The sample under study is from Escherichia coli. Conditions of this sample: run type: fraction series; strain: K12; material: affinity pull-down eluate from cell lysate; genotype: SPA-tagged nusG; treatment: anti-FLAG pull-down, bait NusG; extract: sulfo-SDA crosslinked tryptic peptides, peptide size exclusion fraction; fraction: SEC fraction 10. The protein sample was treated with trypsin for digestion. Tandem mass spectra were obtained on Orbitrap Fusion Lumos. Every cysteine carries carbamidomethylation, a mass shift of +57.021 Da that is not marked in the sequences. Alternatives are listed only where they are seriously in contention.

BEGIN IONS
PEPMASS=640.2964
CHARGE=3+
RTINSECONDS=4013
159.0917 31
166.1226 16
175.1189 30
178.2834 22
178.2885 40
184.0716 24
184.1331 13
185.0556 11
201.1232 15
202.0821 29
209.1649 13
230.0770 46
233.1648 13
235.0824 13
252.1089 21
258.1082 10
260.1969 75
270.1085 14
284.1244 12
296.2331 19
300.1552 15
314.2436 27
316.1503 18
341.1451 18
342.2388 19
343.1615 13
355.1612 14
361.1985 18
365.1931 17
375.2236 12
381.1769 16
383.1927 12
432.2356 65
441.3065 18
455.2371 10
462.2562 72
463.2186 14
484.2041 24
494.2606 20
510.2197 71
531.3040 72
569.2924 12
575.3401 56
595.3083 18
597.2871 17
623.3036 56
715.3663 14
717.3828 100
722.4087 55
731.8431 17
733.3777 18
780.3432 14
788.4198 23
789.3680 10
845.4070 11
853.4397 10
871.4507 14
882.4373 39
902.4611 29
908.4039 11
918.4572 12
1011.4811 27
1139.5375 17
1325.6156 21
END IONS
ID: NDINHWQECFISDLK [very strong, 99%]
PTMs: only the fixed ones; Bonds covered: 12 of 14; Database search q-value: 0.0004; Protein's organism: Escherichia coli; Residues the ladder does not order: N1-D2, L14-K15
Labelled peaks:
260.1969  y2
375.2236  y3
462.2562  y4
575.3401  y5
722.4087  y6
882.4373  y7
1011.4811  y8
1139.5375  y9
1325.6156  y10
731.8431  y11^2
845.4070  y13^2
230.0770  b2
343.1615  b3
780.3432  b6
908.4039  b7
510.2197  b8-H2O^2
202.0821  a2
316.1503  ISD internal
365.1931  INH internal
463.2186  FISD internal
159.0917  imm W